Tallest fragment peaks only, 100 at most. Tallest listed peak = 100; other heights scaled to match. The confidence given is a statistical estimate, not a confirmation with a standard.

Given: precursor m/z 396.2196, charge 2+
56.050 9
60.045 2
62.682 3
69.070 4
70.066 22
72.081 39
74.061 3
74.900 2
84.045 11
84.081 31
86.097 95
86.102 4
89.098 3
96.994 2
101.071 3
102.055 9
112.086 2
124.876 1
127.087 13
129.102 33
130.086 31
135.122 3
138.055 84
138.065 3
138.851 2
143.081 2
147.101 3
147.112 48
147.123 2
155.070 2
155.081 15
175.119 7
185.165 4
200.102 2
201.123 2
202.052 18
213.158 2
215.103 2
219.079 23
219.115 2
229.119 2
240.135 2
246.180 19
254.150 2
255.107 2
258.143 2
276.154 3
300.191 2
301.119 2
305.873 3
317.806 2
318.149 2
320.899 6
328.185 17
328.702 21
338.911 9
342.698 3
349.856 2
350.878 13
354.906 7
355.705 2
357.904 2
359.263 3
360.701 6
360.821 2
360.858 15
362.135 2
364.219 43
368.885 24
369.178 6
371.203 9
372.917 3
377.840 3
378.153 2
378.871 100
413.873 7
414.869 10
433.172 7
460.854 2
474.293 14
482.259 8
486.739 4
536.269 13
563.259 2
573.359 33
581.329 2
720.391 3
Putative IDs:
* AM[Oxidation]VDIVK - very strong, 99%
Mods: oxidation on M2 | Chemical formula: C34H62N8O11S | Precursor error: -1.6 ppm | Explained intensity: 50% | Backbone bonds with an ion: 6 of 6 | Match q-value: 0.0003 | Residues whose order the peaks leave open: none
Labelled peaks:
  86.097 L/I immonium
  147.112 y1
  364.219 parent-CH4SO^2
  72.081 V immonium
  129.102 y1-H2O
  573.359 y5
  84.081 K-NH3 immonium
  130.086 y1-NH3
  219.079 b2
  328.702 y6-CH4SO^2
  246.180 y2
  328.185 VDI internal
  155.081 b2-CH4SO
  474.293 y4
  482.259 b5-CH4SO
  433.172 b4
  360.701 y6^2
  369.178 b4-CH4SO
  720.391 y6
  359.263 y3
  362.135 M[Oxidation]VD internal
  581.329 b6-CH4SO
  254.150 b3-CH4SO
  318.149 b3

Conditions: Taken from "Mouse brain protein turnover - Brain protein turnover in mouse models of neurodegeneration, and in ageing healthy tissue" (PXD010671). Sample species: Mus musculus. Sample conditions: medium: heavy lysine (13C6-lysine) diet. The digesting enzyme was trypsin. Instrument and fragmentation method: Q Exactive, HCD.